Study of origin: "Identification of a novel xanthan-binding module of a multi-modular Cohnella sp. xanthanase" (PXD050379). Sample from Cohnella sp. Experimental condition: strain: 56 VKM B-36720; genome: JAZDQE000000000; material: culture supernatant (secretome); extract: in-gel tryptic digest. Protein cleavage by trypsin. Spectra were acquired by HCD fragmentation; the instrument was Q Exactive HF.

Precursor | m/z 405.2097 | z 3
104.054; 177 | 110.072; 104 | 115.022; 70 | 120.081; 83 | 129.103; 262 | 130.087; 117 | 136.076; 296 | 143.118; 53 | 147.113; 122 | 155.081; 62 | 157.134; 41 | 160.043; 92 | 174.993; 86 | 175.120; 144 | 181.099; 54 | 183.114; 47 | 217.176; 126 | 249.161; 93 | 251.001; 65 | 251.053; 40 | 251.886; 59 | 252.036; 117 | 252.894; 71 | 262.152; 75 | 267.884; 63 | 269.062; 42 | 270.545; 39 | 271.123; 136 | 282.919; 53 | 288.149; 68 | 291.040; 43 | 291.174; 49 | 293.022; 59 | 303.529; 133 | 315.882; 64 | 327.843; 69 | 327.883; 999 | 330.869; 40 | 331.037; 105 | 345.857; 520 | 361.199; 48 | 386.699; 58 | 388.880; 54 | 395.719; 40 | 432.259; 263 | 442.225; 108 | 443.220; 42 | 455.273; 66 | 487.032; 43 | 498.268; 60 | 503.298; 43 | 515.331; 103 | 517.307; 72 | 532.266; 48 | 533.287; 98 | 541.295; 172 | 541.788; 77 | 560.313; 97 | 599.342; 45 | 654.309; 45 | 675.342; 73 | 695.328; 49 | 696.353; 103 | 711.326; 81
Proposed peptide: MRPGPN[Deamidated]GAGLSR (0.98)
Precursor error: +3.2 ppm; Bonds covered: 9 of 11; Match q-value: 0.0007; Neutral mass: 1212.607 Da
Fragment ions: 104.054 (immonium M), 175.120 (y(1)), 262.152 (y(2)), 271.123 (b(2)-NH3), 288.149 (b(2)), 386.699 (y(8)^2), 432.259 (y(4)), 442.225 (b(4)), 503.298 (y(5)), 541.788 (y(11)^2), 560.313 (y(6)), 654.309 (b(6)), 675.342 (y(7)), 711.326 (b(7))